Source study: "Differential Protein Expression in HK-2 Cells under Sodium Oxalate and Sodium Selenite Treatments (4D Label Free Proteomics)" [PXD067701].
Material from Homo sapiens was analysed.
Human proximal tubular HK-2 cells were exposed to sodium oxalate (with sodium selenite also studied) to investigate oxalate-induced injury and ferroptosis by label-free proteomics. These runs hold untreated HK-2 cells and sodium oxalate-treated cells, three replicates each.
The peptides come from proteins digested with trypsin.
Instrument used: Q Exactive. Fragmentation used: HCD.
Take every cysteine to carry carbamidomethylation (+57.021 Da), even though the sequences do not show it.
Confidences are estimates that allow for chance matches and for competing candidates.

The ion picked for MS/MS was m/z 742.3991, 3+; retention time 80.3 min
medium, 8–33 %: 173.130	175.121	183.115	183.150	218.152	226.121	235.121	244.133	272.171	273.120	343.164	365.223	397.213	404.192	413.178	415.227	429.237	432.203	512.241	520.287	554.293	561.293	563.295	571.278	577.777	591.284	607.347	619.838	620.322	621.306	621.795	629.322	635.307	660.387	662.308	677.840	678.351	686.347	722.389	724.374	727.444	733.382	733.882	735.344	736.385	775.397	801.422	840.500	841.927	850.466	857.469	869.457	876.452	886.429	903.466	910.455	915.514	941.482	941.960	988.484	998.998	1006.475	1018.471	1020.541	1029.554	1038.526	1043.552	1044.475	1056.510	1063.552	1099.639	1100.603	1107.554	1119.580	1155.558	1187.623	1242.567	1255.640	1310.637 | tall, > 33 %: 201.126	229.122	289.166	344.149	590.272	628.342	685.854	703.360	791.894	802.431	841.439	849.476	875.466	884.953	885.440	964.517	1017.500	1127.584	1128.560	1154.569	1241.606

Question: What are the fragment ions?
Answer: 175.121 -> y1, 235.121 -> b2, 273.120 -> int. SGQ, 289.166 -> y2, 404.192 -> y3, 429.237 -> b9-H2O++, 554.293 -> b11-H2O++, 563.295 -> b11++, 590.272 -> y4, 660.387 -> b6, 703.360 -> y5, 736.385 -> precursor-H2O+++, 802.431 -> y6, 857.469 -> b9-H2O, 875.466 -> b9, 915.514 -> y7, 1017.500 -> b19-NH3++, 1020.541 -> b10-H2O, 1038.526 -> b10, 1043.552 -> y8, 1100.603 -> y9, 1107.554 -> b11-H2O, 1187.623 -> y10, 1310.637 -> b13

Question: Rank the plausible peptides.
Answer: HPNLVVGGTYSGQIVLWDNR - 99%

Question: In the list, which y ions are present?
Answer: y1, y2, y3, y4, y5, y6, y7, y8, y9 and y10.